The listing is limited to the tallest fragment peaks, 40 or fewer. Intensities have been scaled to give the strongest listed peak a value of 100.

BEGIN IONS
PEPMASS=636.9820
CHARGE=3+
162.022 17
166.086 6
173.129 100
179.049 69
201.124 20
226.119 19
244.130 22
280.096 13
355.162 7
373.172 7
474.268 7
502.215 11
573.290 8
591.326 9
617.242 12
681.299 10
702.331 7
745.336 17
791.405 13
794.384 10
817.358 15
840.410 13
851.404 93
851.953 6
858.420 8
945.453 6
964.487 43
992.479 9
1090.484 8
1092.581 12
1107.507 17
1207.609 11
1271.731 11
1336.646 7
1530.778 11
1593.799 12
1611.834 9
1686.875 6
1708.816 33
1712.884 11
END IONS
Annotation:
y_1 +C[+57.0215]	179.049
y_2 +T	280.096
y_6	681.299
y_7 +I	794.384
y_8 +G	851.404
y_9 +L	964.487
y_10 +K	1092.581
y_11 +D	1207.609
y_12 +E	1336.646
y_14 +KE	1593.799
y_15 +D	1708.816
b_2 +TV	201.124
b_5 +DKE	573.290
b_6 +E	702.331
b_7 +D	817.358
b_8 +K	945.453
b_15-H2O	1611.834
b_16-H2O	1712.884
a_2	173.129
int DK	244.130
int DKE-H2O	355.162
int DKE	373.172
int DKEE	502.215
Likeliest peptide: TVDKEEDKLGIRASSTC[+57.0215], probability 0.99
Modified residues: carbamidomethylation on C17 | Elemental formula: C77H133N23O31S | Error: -0.9 ppm | Matched intensity: 74% | Bonds covered: 11 of 16 | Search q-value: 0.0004 | Protein's organism: Caenorhabditis elegans | Neutral mass: 1907.924 Da | Order not fixed by the main ion series: T1-V2, K4-E5, R12-S15

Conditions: Derived from Caenorhabditis elegans. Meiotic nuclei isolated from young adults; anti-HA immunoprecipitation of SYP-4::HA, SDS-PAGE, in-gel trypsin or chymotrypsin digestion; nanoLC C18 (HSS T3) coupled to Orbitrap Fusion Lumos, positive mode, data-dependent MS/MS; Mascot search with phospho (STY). The sample: strain: syp-4::ha(ie29); gfp::cosa-1(meIs8); genotype: HA-tagged SYP-4, GFP-tagged COSA-1; material: meiotic nuclei from germline; time: young adult (48 hours after L1); medium: peptone-enriched nematode growth medium with E. coli OP50; treatment: bait: anti-HA antibody (SYP-4::HA); extract: anti-HA immunoprecipitation, in-gel digestion. Proteolysis was carried out with chymotrypsin.